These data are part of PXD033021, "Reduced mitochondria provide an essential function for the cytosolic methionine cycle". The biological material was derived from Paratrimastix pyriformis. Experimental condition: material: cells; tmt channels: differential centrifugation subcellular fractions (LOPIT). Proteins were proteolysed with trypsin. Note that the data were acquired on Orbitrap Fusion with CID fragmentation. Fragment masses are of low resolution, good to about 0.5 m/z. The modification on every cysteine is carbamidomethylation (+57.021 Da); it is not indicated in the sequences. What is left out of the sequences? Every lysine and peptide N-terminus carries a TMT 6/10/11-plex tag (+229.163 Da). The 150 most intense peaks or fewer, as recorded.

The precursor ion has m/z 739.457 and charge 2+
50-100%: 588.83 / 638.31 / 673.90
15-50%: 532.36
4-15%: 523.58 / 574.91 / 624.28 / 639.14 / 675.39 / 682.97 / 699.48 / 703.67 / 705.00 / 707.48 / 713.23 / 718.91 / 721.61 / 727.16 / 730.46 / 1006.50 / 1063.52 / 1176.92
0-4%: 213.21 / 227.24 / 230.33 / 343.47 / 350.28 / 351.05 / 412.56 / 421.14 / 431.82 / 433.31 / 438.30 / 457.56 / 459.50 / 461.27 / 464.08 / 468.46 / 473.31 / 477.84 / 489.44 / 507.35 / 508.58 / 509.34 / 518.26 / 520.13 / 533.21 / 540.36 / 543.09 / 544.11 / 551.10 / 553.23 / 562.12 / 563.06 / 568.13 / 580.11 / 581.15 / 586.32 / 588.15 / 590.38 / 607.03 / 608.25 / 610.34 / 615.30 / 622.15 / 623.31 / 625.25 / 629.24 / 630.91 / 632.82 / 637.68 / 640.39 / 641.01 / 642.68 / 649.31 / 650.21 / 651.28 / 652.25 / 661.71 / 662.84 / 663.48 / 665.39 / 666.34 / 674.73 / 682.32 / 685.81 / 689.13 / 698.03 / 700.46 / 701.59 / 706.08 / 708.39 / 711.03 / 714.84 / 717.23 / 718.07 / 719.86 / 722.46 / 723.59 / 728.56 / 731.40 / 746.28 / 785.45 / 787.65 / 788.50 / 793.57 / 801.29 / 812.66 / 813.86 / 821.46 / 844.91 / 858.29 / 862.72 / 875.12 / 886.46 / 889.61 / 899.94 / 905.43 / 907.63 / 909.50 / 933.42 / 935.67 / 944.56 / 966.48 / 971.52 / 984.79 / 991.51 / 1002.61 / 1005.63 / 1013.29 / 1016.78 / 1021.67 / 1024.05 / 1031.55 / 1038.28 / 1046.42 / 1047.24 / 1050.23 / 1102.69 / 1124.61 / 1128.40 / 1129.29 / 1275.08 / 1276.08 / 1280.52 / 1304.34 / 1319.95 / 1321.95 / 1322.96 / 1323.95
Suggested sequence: ARPAPVNAGIVAL
Confidence: confident
PTMs: only the fixed ones; Formula: C64[13C]4H117N18[15N]O17; Monoisotopic mass: 1476.8979 Da; Intensity explained: 55%; Bond coverage: 7 of 12; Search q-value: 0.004; Source protein: Narbonolide/10-deoxymethynolide synthase PikA1 (PAPYR_8948, A0ABQ8U9J5); Protein positions: 6697-6709; Species: Paratrimastix pyriformis
Matched peaks:
638.31	b11²⁺
673.90	b12²⁺
588.83	b10²⁺
532.36	b9²⁺
730.46	precursor-H2O²⁺
1176.92	b10
1063.52	b9
1006.50	b8
821.46	b6
640.39	y7-NH3
935.67	b7